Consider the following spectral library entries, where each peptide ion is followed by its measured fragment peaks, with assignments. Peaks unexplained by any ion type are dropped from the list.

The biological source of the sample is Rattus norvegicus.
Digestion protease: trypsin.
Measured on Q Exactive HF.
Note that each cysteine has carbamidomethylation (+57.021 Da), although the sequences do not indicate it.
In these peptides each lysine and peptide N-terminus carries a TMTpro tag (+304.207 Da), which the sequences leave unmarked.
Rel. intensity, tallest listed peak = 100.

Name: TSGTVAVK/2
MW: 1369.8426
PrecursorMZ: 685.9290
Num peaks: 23
305.214 11 whole tag
378.268 1 a1
406.262 7 b1
451.320 24 y1
493.295 2 b2
550.315 2 b3
550.388 8 y2
621.426 12 y3
623.368 2 a4
633.356 1 b4-H2O
651.364 7 b4
676.926 4 p-H2O++
720.493 3 y4
722.440 3 a5
732.423 2 b5-H2O
750.432 13 b5
793.473 1 a6
821.469 19 b6
821.541 1 y5
878.563 3 y6
920.538 15 b7
965.596 6 y7
1370.853 100 p
Estimated confidence: confident